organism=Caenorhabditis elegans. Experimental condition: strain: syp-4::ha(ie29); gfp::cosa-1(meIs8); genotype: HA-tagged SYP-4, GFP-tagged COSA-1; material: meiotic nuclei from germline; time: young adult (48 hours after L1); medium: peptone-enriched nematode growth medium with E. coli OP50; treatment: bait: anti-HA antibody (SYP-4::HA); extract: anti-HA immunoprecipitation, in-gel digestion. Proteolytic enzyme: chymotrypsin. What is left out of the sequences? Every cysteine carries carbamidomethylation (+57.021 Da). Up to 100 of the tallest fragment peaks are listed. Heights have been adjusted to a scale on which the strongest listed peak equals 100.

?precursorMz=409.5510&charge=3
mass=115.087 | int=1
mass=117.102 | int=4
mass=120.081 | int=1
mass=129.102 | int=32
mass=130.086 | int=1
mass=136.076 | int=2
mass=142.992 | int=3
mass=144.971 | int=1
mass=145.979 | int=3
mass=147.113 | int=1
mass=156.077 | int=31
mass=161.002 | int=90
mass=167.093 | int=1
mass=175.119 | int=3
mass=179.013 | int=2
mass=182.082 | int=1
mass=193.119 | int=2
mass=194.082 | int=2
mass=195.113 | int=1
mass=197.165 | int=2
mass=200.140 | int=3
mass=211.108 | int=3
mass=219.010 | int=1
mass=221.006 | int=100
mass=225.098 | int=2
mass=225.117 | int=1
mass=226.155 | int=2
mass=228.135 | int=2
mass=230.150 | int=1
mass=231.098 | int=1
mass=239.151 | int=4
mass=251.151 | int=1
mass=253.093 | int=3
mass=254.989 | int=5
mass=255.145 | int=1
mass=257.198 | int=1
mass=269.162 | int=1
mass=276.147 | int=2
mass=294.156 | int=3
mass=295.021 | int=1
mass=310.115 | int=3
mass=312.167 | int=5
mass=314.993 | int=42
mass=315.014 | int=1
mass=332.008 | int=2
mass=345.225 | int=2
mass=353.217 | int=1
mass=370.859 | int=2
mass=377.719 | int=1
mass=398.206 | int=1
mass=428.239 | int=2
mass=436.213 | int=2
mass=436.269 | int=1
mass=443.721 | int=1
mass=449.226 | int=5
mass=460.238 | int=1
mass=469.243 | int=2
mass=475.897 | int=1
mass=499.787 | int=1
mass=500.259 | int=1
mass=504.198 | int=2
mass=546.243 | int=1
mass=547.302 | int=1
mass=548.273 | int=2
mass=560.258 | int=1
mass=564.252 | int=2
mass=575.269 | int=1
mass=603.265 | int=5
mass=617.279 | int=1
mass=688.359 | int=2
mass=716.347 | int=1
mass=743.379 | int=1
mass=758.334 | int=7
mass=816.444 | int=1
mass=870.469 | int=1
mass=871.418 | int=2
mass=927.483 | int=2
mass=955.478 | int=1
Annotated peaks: 156.077 y1 | 200.140 a2 | 211.108 b2-NH3 | 225.117 y4++ | 226.155 b4-H2O++ | 228.135 b2 | 255.145 y2 | 294.156 y3-H2O | 312.167 y3 | 436.213 y8++ | 449.226 y4 | 500.259 y9++ | 546.243 y5-H2O | 564.252 y5 | 758.334 y7 | 871.418 y8 | 955.478 b9-NH3
Proposed sequence: VQKIGHDHGVH [almost certain]
PTMs: none
Mass error: -0.4 ppm
Explained intensity: 16%
Protein match: Cytochrome b-c1 complex subunit 1, mitochondrial (ucr-1, P98080)
Residues: 317-327
Observed mass: 1225.631 Da
Cleavage: one end was not made by the enzyme
Residues whose order the peaks leave open: V1-Q2, G5-H6